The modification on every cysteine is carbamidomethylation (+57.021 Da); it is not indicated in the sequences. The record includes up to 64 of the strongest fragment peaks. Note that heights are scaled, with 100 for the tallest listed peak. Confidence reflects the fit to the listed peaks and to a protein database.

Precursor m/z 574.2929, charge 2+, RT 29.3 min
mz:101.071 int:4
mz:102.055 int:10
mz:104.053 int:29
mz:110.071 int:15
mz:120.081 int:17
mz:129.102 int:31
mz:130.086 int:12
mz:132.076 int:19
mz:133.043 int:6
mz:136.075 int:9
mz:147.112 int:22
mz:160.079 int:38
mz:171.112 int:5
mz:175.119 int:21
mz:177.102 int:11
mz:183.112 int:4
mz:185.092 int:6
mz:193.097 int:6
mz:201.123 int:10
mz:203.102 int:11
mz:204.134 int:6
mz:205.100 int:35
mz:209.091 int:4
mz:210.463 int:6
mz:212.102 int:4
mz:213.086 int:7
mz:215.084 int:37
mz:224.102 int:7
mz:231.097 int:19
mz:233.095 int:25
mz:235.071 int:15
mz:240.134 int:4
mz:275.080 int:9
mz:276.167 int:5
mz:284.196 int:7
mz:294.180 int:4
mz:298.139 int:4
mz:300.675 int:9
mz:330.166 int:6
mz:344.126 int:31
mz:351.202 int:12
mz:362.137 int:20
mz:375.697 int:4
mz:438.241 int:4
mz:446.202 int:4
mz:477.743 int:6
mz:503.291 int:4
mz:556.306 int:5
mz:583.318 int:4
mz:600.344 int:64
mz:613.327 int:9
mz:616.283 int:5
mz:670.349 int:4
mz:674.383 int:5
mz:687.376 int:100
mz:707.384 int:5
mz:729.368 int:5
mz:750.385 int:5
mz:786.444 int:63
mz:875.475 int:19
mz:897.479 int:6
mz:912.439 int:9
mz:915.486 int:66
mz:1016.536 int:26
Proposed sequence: MTEVSPNLTR
Probability correct: 99%
Modifications: none
Molecular formula: C47H82N14O17S
Explained intensity: 62%
Cleavages seen: 8 of 9
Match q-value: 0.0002
Protein match: NADH-ubiquinone oxidoreductase 75 kDa subunit, mitochondrial (LOC116299210, A0A6P8I6V2)
Position in protein: 630-639
Neutral mass: 1146.571 Da
Residues whose order the peaks leave open: N7-L8
Peak labels: y6 687.376 | y8 915.486 | y5 600.344 | y7 786.444 | b2-H2O 215.084 | a2 205.100 | b3-H2O 344.126 | imm(M) 104.053 | y9 1016.536 | b2 233.095 | y1 175.119 | b3 362.137 | int. TE 231.097 | int. TE-CO 203.102 | imm(E) 102.055 | y5^2 300.675 | int. TE-H2O 213.086 | y8-H2O 897.479 | int. TEV 330.166 | int. SP 185.092 | y2 276.167 | int. PN 212.102 | y5-NH3 583.318 | y6-NH3 670.349 | y4 503.291

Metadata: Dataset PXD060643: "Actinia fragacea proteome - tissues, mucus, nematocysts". Sample from Actinia fragacea. Experimental condition: material: nematocysts; extract: SDT buffer protein extract, trypsin digest. Enzymatic digestion was performed using trypsin. The spectra were recorded on Q Exactive HF.